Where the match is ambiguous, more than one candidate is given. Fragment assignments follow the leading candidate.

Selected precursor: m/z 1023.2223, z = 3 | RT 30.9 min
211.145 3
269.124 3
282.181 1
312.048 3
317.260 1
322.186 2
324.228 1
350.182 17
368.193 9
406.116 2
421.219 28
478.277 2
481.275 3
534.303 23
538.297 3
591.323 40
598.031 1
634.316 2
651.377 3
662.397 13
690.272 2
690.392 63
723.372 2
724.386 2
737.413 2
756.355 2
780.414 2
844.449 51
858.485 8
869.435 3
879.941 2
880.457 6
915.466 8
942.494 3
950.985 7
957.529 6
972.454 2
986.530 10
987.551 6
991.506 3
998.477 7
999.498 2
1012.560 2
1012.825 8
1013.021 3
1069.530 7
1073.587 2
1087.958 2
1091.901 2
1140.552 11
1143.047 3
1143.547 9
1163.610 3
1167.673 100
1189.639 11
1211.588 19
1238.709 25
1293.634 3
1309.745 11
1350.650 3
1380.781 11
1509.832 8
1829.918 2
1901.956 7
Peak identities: y11 = 1167.673; b7 = 690.392; y8 = 844.449; b6 = 591.323; b4 = 421.219; y12 = 1238.709; b5 = 534.303; b3 = 350.182; a7 = 662.397; y13 = 1309.745; y24++ = 1189.639; y14 = 1380.781; b11 = 986.530; b9 = 858.485; y15 = 1509.832; b19++ = 915.466; b20++ = 950.985; y9 = 957.529; internal PL = 211.145; b19 = 1829.918; b18++ = 879.941; b12 = 1073.587; y6 = 634.316; a3 = 322.186; b15++ = 723.372; internal APL = 282.181; internal PLI = 324.228
Proposed peptide: (+27.99)-IAHALGVPAGASKDEIEAAAPLIPIVTSGDR
Confidence in the match: 0.85
Not ruled out: nothing close
Elemental formula: C135H223N37O44 | Error: +3.3 ppm | Cleavages seen: 17 of 30 | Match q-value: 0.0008 | Taxon: Caulobacter vibrioides | Order not fixed by the main ion series: I1-H3, P8-A9, G10-A11, K13-E15, P21-L22, P24-I25, V26-R31

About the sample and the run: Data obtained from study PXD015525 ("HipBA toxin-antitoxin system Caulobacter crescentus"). Source species: Caulobacter vibrioides NA1000. Recorded for this sample: strain: NA1000; material: cells; genotype: wild type; time: exponential phase; medium: PYE; extract: SCX fraction, IMAC phosphopeptide enrichment. The proteins underwent trypsin digestion. The instrument in this experiment was Q Exactive; ions were fragmented by HCD.